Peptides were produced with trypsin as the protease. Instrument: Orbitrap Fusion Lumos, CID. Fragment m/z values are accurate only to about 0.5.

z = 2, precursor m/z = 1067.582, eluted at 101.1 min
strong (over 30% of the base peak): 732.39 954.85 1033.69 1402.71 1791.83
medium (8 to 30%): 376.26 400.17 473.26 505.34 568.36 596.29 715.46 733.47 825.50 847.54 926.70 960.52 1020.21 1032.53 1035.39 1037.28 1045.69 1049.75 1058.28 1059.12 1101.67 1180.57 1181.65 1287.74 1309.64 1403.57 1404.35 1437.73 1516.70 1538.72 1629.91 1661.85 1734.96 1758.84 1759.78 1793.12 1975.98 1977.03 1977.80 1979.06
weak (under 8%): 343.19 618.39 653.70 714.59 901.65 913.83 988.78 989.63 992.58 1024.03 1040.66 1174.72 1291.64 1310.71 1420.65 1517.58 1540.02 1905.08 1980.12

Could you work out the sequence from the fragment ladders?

Precursor (2+) at m/z 1067.582: neutral mass 2133.149 Da.

The y ions, taken from the C-terminus, build up from water plus a proton (19.018):
y1 376.26: +357.24 = K(+229.16)
y2 505.34: +129.08 = E
y3 618.39: +113.05 = L/I
y4 732.39: +114.00 = N
y5 847.54: +115.15 = D
y6 1033.69: +186.15 = W
y7 1180.57: +146.88 = F
y8 1309.64: +129.07 = E
y9 1437.73: +128.09 = Q
y10 1538.72: +100.99 = T
y12 1734.96: +196.24 = a gap consistent with P + V
y13 1791.83: +56.87 = G
Final y -> MH+: 342.33 = L/I with the terminal +229.16

Series: b; read from: N-terminus; start: a proton (1.007):
b1 343.19: +342.18 = L/I with the terminal +229.16
b2 400.17: +56.98 = G
b4 596.29: +196.12 = a gap consistent with P + V
b6 825.50: +229.21 = a gap consistent with D + N, or Q + T
b7 954.85: +129.35 = E
b8 1101.67: +146.82 = F
b9 1287.74: +186.07 = W
b10 1402.71: +114.97 = D
b11 1516.70: +113.99 = N
b12 1629.91: +113.21 = L/I
b13 1758.84: +128.93 = E
Remaining mass between the last b ion and MH+ - H2O: 357.31 = K(+229.16)

These steps get as far as (tmt)-LG<gap 196.12>TQEFWDNLEK(tmt), leaving the gaps open. Each L may be isoleucine.

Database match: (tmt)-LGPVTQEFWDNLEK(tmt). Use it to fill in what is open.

196.12: PV, 196.121 by calculation
Total: 2133.151 Da calculated, 2133.149 Da from the precursor.

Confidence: secure, 99%
Matched peaks:
m/z 343.19: b1
m/z 376.26: y1
m/z 400.17: b2
m/z 505.34: y2
m/z 568.36: a4
m/z 596.29: b4
m/z 618.39: y3
m/z 714.59: y4-H2O
m/z 715.46: y4-NH3
m/z 732.39: y4
m/z 733.47: y4 13C
m/z 825.50: b6
m/z 847.54: y5
m/z 954.85: b7
m/z 1033.69: y6
m/z 1101.67: b8
m/z 1180.57: y7
m/z 1181.65: y7 13C
m/z 1287.74: b9
m/z 1291.64: y8-H2O
m/z 1309.64: y8
m/z 1310.71: y8 13C
m/z 1402.71: b10
m/z 1403.57: b10 13C
m/z 1420.65: y9-NH3
m/z 1437.73: y9
m/z 1516.70: b11
m/z 1517.58: b11 13C
m/z 1538.72: y10
m/z 1629.91: b12
m/z 1734.96: y12
m/z 1758.84: b13
m/z 1759.78: b13 13C
m/z 1791.83: y13